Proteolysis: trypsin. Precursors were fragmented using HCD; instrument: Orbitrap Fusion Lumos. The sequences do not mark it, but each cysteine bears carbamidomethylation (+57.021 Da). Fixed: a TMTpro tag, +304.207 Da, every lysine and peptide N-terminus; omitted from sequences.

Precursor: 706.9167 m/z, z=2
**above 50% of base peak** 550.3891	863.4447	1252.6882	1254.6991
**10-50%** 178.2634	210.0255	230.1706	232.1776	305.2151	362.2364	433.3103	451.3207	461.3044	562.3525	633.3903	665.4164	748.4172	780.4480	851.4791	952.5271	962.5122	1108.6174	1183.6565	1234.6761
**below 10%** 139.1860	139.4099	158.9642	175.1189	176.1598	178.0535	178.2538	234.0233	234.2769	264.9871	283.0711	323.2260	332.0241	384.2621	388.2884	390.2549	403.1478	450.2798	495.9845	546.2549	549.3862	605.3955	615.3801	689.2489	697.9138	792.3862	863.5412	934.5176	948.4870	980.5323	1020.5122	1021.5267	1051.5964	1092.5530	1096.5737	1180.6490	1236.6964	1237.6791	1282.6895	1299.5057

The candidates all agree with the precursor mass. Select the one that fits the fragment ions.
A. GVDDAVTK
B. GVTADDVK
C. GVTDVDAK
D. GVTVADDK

B. Ion matches (b and y): 6 for A, 14 for B, 8 for C and 8 for D.

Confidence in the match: 99%
Fragment annotation: intact tag at 305.2151, b1+ at 362.2364, int. TADD at 403.1478, a2+ at 433.3103, y1+ at 451.3207, b2+ at 461.3044, y2+ at 550.3891, b3+ at 562.3525, a4+ at 605.3955, b4-H2O+ at 615.3801, b4+ at 633.3903, y3+ at 665.4164, precursor-H2O++ at 697.9138, b5+ at 748.4172, y4+ at 780.4480, y5+ at 851.4791, b6+ at 863.4447, y6-H2O+ at 934.5176, y6+ at 952.5271, b7+ at 962.5122, y7+ at 1051.5964